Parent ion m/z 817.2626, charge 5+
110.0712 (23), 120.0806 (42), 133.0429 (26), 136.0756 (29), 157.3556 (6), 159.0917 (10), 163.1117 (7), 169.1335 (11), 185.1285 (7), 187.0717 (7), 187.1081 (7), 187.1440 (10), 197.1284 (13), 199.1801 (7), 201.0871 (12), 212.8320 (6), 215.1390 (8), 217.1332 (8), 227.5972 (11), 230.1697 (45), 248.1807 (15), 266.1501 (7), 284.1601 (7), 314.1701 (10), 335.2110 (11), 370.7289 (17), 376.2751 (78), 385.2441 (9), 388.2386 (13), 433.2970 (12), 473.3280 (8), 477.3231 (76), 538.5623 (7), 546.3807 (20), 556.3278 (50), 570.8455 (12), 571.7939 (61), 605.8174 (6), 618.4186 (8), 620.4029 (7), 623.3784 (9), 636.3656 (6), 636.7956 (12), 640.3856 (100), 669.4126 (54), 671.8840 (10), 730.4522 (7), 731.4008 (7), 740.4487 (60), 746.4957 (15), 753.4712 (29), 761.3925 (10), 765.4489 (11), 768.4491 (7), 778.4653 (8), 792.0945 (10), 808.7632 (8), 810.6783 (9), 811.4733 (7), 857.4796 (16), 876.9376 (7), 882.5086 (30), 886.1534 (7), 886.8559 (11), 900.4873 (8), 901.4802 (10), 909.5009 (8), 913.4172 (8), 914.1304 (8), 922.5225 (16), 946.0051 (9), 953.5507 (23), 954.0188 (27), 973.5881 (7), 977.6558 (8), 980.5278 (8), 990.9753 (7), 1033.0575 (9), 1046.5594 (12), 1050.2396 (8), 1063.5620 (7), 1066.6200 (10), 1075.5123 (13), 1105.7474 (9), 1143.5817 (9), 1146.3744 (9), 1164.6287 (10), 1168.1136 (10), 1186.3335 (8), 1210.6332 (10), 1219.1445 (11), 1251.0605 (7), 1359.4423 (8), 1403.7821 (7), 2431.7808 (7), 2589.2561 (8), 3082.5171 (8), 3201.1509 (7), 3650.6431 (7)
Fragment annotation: 376.2751 [y1 +K[TMT6plex]]; 477.3231 [y2 +T]; 640.3856 [y3 +Y]; 753.4712 [y4 +I]; 882.5086 [y5 +E]; 953.5507 [y6 +A]; 388.2386 [b2 +[TMT6plex]-SA]; 556.3278 [b4 +PA]; 669.4126 [b5 +L]; 740.4487 [b6 +A]; 900.4873 [b7 +C[Carbamidomethyl]]; 954.0188 [b14++]; 1168.1136 [b18++]; 169.1335 [internal-PV-CO]; 185.1285 [internal-AL]; 187.1081 [internal-VS]; 197.1284 [internal-PV]; 201.0871 [internal-AE]; 266.1501 [internal-PVS-H2O]; 284.1601 [internal-PVS]; 314.1701 [internal-LAE]; 385.2441 [internal-SALL]; 618.4186 [internal-IFK[TMT6plex]]; 765.4489 [internal-M[Oxidation]IFK[TMT6plex]]; 120.0806 [F immonium]; 133.0429 [C(cam) immonium]; 136.0756 [Y immonium]; 230.1697 [whole tag]
Ranked matches:
1. [TMT6plex]-SAPALAC[Carbamidomethyl]GNAM[Oxidation]IFK[TMT6plex]PSPFTPVSALLLAEIYTK[TMT6plex], 0.90
Modifications: a TMT 6/10/11-plex tag on the N-terminus, carbamidomethylation on C7, oxidation on M11, a TMT 6/10/11-plex tag on K14 and a TMT 6/10/11-plex tag on K32
Molecular formula: C180[13C]12H308N39[15N]3O50S2
Monoisotopic mass: 4081.2605 Da
Precursor error: +4.0 ppm
Share of listed intensity explained: 53%
Cleavages seen: 13 of 31
Taxon: Mus musculus
Measured neutral mass: 4081.277 Da
Order taken from the database: S1-A2, P3-A4, G8-K14, P15-F18, T19-L26

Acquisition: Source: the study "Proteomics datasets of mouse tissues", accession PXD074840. Organism(s): Mus musculus. Conditions of this sample: strain: C57BL/6N; sex: male and female mixed in TMT set. Proteins were cut into peptides with trypsin. Mass spectrometer Orbitrap Exploris 240, fragmentation HCD.